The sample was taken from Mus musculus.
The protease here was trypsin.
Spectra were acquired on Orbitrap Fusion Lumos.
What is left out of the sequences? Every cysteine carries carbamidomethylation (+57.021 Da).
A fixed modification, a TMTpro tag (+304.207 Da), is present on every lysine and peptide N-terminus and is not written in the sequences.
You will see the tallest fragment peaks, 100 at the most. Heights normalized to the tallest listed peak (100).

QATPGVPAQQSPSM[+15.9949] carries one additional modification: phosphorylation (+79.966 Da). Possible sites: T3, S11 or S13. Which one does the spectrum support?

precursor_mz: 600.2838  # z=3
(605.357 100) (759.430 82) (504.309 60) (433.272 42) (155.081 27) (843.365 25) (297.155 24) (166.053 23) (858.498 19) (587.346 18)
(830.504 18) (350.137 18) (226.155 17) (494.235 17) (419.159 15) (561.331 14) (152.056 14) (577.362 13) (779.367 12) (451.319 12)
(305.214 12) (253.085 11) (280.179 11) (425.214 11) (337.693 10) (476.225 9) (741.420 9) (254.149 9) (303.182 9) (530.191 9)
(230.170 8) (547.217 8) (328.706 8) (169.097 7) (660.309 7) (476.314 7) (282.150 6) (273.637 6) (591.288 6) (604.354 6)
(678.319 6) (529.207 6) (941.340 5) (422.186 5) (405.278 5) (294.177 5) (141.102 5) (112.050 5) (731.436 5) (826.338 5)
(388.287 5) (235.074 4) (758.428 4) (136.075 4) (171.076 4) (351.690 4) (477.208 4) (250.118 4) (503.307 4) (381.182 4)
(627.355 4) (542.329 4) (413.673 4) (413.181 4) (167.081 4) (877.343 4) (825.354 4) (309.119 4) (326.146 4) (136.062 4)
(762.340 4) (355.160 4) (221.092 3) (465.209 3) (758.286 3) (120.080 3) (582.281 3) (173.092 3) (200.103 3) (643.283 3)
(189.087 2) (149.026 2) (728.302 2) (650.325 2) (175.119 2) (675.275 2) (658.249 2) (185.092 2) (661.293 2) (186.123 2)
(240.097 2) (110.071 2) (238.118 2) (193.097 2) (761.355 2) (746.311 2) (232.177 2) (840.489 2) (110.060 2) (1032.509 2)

Result: site S11, QATPGVPAQQS[+79.9663]PSM[+15.9949]. It is S11, and not S13, that fits y2 at 253.085 and y3 at 350.137. The observation of b3 at 605.357, b5 at 759.430 and b6 at 858.498 is consistent with S11 and inconsistent with T3.

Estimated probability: 99%
What each peak is:
y1: 166.053
y2: 253.085
y3: 350.137
y8: 941.340
b1: 433.272
b2: 504.309
b3: 605.357
b5: 759.430
b6: 858.498
y2-CH4SO: 189.087
y2-H2O: 235.074
y4-H3PO4: 419.159
y5-H3PO4: 547.217
y6-H3PO4: 675.275
y7-H3PO4: 746.311
y8-H3PO4: 843.365
y8-CH4SO: 877.343
b3-H2O: 587.346
b5-H2O: 741.420
b6-H2O: 840.489
a1: 405.278
a2: 476.314
a3: 577.362
a5: 731.436
a6: 830.504
int. PA-CO: 141.102
int. PG: 155.081
int. PS-H2O: 167.081
int. PA: 169.097
int. AT: 173.092
int. PS: 185.092
int. AQ: 200.103
int. PGV: 254.149
int. PAQ: 297.155
int. PAQQ: 425.214
tag ion: 305.214